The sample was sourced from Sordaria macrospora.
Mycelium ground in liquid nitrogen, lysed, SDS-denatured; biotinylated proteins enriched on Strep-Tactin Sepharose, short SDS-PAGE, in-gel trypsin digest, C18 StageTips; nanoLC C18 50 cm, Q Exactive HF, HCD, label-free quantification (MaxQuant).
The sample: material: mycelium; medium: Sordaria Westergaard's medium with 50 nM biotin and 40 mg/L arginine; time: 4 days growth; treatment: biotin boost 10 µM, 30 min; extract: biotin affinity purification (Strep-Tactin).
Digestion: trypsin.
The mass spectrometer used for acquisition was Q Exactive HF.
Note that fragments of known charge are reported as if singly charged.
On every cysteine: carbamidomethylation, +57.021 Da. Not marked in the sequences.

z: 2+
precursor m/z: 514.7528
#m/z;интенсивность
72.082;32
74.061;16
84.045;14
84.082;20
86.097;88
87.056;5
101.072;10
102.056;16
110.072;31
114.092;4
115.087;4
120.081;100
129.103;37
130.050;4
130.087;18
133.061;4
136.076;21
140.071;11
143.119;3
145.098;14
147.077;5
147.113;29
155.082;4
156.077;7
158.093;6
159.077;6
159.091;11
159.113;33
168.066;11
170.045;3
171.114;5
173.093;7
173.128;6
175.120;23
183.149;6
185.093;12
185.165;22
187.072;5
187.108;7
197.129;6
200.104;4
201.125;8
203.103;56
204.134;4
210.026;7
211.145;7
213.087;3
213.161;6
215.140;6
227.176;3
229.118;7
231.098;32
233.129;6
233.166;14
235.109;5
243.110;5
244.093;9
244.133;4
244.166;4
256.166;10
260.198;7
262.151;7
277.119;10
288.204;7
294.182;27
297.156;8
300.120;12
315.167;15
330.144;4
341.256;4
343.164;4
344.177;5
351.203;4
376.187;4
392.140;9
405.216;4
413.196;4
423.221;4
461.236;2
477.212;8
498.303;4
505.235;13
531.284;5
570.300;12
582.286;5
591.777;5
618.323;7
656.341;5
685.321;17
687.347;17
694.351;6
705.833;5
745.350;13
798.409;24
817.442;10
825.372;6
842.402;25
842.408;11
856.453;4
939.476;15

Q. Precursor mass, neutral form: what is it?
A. It comes to 1027.491 Da, via (m/z − 1.00728) × 2.

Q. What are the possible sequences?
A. TEIDFEFK, 0.99

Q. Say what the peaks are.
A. 147.11 -> y_1, 294.18 -> y_2, 423.22 -> y_3, 685.32 -> y_5, 343.16 -> y_5^2, 798.41 -> y_6, 231.10 -> b_2, 129.10 -> y_1-18, 130.09 -> y_1-17, 405.22 -> y_3-18, 213.09 -> b_2-18, 74.06 -> a_1, 203.10 -> a_2, 376.19 -> IDF internal, 84.05 -> immonium E-18, 84.08 -> immonium K-17, 86.10 -> immonium L/I, 102.06 -> immonium E, 120.08 -> immonium F

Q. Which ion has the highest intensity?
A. m/z 120.081 is due to immonium F, that is, the immonium ion of phenylalanine.